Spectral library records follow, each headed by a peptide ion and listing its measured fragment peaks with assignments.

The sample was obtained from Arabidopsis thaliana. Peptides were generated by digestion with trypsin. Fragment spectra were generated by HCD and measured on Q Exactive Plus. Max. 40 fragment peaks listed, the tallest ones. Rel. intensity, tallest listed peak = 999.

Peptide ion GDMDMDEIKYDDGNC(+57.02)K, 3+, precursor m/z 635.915
101.071 140
102.055 117 immonium E
104.053 994 immonium M
120.081 244
127.050 633
129.102 999 y1-H2O
130.086 136 y1-NH3
136.076 246 immonium Y
145.061 181 a2
147.076 94
147.113 172 y1
153.066 88
157.060 113
171.076 241
173.056 179 b2
175.119 202
199.180 363
210.087 136
217.081 93
219.080 436
228.135 116
245.076 377
247.074 541
289.135 125 y2-H2O
307.143 299 y2
355.198 174
362.101 248 internal DMD
376.116 226 internal MDE
478.207 269 y4
485.283 175
491.142 163 internal DMDE
500.214 92 y8^2
593.232 189 y5
614.351 153
708.262 192 y6
855.374 117
871.322 387 y7
954.440 91
999.417 226 y8
1044.488 88
Confidence: confident, 99%